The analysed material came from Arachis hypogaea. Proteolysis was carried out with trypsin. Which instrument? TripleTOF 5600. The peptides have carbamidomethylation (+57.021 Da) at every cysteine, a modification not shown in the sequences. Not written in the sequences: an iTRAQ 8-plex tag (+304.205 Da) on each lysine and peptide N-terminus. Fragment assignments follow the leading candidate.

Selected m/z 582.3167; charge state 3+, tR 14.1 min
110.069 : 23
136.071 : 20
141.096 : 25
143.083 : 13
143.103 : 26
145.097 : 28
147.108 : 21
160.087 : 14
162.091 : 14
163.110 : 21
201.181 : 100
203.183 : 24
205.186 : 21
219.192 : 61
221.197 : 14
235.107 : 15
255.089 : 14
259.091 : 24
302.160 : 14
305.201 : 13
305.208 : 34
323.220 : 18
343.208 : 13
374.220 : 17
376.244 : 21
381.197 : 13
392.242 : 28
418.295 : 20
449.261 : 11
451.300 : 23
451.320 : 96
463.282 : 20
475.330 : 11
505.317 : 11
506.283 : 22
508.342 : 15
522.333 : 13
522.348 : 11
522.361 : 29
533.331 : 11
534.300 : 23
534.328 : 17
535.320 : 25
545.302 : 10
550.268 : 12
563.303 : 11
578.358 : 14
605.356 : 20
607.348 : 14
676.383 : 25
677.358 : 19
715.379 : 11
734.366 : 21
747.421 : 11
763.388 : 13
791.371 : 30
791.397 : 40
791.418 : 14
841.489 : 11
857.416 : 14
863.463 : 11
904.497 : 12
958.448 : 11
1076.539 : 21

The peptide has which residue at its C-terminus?
Lysine, i.e. K.

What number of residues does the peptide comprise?
Peptide length = 14 residues.

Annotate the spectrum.
y1 451.320, y2 522.361, b1 392.242, b2 449.261, b3 506.283, b4 563.303, b6 677.358, b7 734.366, b8 791.397, b9 904.497, b11 1076.539, b4-18 545.302

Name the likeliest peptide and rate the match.
SGGGGGGGLGDFAK - 99%

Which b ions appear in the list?
b1, b2, b3, b4, b6, b7, b8, b9 and b11.

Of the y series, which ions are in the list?
y1 and y2.

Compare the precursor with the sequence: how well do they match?
-4.7 ppm, based on a calculated m/z of 582.3194.